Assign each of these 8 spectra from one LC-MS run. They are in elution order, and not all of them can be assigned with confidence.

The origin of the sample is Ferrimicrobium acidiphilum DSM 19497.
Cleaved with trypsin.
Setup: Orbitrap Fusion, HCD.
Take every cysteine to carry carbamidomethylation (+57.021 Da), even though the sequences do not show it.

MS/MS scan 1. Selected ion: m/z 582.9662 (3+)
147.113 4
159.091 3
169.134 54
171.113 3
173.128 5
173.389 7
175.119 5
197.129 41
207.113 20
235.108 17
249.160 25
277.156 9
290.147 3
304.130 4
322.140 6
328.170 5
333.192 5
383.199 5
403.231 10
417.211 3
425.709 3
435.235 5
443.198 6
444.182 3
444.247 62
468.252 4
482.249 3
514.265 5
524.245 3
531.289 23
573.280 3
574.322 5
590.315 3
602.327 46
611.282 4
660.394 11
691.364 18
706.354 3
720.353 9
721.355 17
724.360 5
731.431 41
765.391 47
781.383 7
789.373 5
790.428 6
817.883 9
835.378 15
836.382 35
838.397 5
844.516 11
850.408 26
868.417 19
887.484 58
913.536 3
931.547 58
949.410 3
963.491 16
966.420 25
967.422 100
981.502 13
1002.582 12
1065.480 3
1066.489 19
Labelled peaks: 765.391: y(6), 602.327: y(5), 850.408: b(9)-H2O, 531.289: y(4), 868.417: b(9), 963.491: b(10)-H2O, 981.502: b(10), 403.231: y(3), 781.383: b(8), 383.199: y(6)++, 175.119: y(1), 724.360: b(7), 514.265: y(4)-NH3, 611.282: b(6), 482.249: b(10)-H2O++, 524.245: b(5), 171.113: b(2), 290.147: y(2), 706.354: b(7)-H2O, 425.709: b(9)-H2O++
Match: AVSHESLGSLYAQIDR at M+1 - firm, 99%
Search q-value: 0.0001
Species: Ferrimicrobium acidiphilum
Neutral mass: 1745.877 Da (M+1 peak)

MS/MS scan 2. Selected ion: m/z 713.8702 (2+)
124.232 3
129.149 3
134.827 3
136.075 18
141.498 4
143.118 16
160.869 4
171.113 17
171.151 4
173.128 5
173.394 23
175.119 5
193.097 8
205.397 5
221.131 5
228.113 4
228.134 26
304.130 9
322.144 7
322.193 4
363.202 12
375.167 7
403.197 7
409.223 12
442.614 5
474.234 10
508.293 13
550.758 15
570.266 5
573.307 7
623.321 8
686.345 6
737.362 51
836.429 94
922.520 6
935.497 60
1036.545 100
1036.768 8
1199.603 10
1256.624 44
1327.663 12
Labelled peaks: 1036.545: y(9), 836.429: y(7), 935.497: y(8), 737.362: y(6), 1256.624: y(11), 228.134: b(3), 136.075: immonium Y, 171.113: b(2), 143.118: a(2), 508.293: y(4), 409.223: y(3), 1327.663: y(12), 1199.603: y(10), 474.234: b(5)-H2O, 623.321: y(5), 573.307: b(6)-H2O, 175.119: y(1), 322.193: y(2)
Match: VAGYTVVNDVSFR - firm, 99%
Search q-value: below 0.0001
Species: Ferrimicrobium acidiphilum
Neutral mass: 1425.726 Da

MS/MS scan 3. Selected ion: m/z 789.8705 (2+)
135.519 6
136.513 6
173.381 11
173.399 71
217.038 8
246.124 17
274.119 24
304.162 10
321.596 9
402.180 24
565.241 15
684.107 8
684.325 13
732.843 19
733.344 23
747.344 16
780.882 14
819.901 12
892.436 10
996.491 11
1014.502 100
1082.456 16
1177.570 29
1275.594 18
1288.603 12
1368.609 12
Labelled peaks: 1014.502: y(10), 1177.570: y(11), 274.119: b(2), 402.180: b(3), 246.124: a(2), 747.344: y(7), 565.241: b(4), 1288.603: y(12)-NH3, 996.491: y(10)-H2O
Match: SWQYPAVGHTVNGY - good, 90%
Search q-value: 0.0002
Species: Ferrimicrobium acidiphilum
Neutral mass: 1577.726 Da

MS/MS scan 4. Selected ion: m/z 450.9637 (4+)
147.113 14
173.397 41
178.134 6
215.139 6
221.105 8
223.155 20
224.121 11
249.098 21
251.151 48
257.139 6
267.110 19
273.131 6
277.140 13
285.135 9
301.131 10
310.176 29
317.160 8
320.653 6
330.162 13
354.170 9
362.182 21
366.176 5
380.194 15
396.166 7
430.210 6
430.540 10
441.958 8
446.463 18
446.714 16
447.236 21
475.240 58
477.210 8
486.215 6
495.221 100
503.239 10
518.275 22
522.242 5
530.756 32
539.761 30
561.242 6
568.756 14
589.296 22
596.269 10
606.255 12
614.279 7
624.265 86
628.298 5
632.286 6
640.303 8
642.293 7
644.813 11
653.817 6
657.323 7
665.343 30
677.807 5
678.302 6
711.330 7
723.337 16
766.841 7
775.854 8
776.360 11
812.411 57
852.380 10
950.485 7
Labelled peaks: 495.221: b(4), 624.265: b(5), 475.240: y(7)++, 812.411: y(6), 251.151: b(2), 530.756: y(8)-H2O++, 665.343: y(5), 539.761: y(8)++, 310.176: y(2), 589.296: y(9)++, 518.275: y(4), 362.182: b(3)-H2O, 447.236: y(3), 249.098: EH-H2O internal, 223.155: a(2), 267.110: EH internal, 446.463: precursor-H2O++++, 446.714: precursor-NH3++++, 723.337: b(6), 380.194: b(3), 568.756: b(9)++, 147.113: y(1), 606.255: b(5)-H2O, 224.121: y(3)++, 644.813: y(10)-H2O++, 776.360: y(12)++ iso1, 301.131: HY internal, 852.380: b(7), 503.239: HFFA internal, 596.269: a(5), 285.135: HF internal, 317.160: y(7)+++, 477.210: b(4)-H2O, 775.854: y(12)++, 711.330: y(11)++, 642.293: b(10)++, 766.841: y(12)-H2O++, 653.817: y(10)++, 430.210: y(3)-NH3, 486.215: b(8)-H2O++, 257.139: HF-CO internal, 677.807: b(11)++, 366.176: VEH internal
Match: HLQ(+0.98)DEVEHFFAHYK - firm, 99%
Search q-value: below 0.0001
Species: Ferrimicrobium acidiphilum
Neutral mass: 1799.826 Da

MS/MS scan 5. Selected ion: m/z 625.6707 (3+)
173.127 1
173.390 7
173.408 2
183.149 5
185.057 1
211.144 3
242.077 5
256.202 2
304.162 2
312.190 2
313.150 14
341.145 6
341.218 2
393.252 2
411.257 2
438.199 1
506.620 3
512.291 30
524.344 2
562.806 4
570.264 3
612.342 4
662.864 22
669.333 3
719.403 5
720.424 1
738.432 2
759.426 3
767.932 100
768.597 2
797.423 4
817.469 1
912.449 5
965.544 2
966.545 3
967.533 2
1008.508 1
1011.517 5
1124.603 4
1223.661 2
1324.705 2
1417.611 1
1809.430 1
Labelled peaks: 767.932: y(13)++, 662.864: y(11)++, 313.150: a(4), 341.145: b(4), 1011.517: y(8), 912.449: y(7), 719.403: y(12)++, 183.149: PI-CO internal, 242.077: b(3), 1124.603: y(9), 562.806: y(9)++, 612.342: y(10)++, 797.423: y(6), 211.144: PI internal, 669.333: y(5), 759.426: y(13)-NH3++, 570.264: y(4), 411.257: VPIT internal, 1324.705: y(11), 312.190: PIT internal, 304.162: y(2), 524.344: PITVL internal, 1223.661: y(10), 438.199: b(5), 185.057: b(2), 817.469: y(14)++
Match: SN(-17.03)GVPITVLVDKVHEER - fair, 70%
Neutral mass: 1873.990 Da

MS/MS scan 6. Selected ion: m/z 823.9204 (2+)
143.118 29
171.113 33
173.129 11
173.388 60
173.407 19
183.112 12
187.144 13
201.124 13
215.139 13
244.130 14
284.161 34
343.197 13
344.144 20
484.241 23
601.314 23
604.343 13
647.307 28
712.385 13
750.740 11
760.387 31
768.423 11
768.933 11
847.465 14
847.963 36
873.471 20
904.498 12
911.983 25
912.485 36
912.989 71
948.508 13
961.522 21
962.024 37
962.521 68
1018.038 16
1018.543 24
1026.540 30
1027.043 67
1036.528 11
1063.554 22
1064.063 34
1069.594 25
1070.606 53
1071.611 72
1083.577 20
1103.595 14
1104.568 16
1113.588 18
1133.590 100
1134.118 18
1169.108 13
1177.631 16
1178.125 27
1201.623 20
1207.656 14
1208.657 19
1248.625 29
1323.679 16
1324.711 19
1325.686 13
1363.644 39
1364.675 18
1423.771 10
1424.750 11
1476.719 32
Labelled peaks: 1133.590: y(9), 1363.644: y(11), 171.113: b(2), 1476.719: y(12), 760.387: y(6), 143.118: a(2), 1248.625: y(10), 647.307: y(5), 484.241: y(4), 344.144: LDD internal, 873.471: y(7), 1036.528: y(8)
Match: AVLDDPYILYYSSK - firm, 99%
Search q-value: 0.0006
Species: Ferrimicrobium acidiphilum
Neutral mass: 1645.826 Da

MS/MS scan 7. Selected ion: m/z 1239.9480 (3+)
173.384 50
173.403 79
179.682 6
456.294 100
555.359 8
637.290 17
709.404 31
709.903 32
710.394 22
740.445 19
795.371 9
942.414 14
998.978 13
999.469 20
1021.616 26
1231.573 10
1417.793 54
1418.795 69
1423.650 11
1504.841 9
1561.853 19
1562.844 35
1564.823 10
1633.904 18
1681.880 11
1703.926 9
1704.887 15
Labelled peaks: 456.294: y(4), 1418.795: y(14) iso1, 1417.793: y(14), 1562.844: y(16) iso1, 709.903: y(14)++ iso1, 709.404: y(14)++, 1021.616: y(10), 740.445: y(7), 1561.853: y(16), 637.290: b(6), 1423.650: b(14), 1703.926: y(18), 1504.841: y(15), 795.371: b(8), 555.359: y(5)
Match: ATSN(+0.98)YVSAN(+0.98)GDEVLFETTLAAGSPGQNPAINAVPAIR - fair, 80%
Neutral mass: 3716.822 Da

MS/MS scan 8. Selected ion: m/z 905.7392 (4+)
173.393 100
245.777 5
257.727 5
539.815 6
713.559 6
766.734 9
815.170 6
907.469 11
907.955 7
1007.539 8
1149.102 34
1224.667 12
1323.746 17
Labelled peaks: 1149.102: y(22)++, 1323.746: b(12), 1224.667: b(11), 907.469: y(17)++, 1007.539: y(19)++
Match: PLFSHPLLTAFVPSVVTPGPHLAGAVLESSFFER - tentative, 60%
Neutral mass: 3618.928 Da